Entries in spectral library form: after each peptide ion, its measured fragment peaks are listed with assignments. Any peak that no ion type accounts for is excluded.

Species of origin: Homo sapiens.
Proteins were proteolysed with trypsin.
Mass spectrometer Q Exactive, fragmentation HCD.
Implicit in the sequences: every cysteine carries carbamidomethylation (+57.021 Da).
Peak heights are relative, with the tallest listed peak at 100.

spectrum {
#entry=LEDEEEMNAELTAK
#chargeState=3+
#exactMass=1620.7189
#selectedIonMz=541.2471
102.055=70 E immonium
104.053=100 M immonium
129.102=98 y1-H2O
130.086=27 y1-NH3
147.113=55 y1
215.139=44 a2
218.150=40 y2
243.134=36 b2
319.197=43 y3
358.161=23 b3
374.118=29 int. EDE
432.281=60 y4
487.200=19 b4
503.161=23 int. EDEE
561.324=45 y5
616.244=22 b5
632.360=62 y6
729.377=27 y7-NH3
745.288=21 b6
746.404=74 y7
}
Estimated confidence: 99%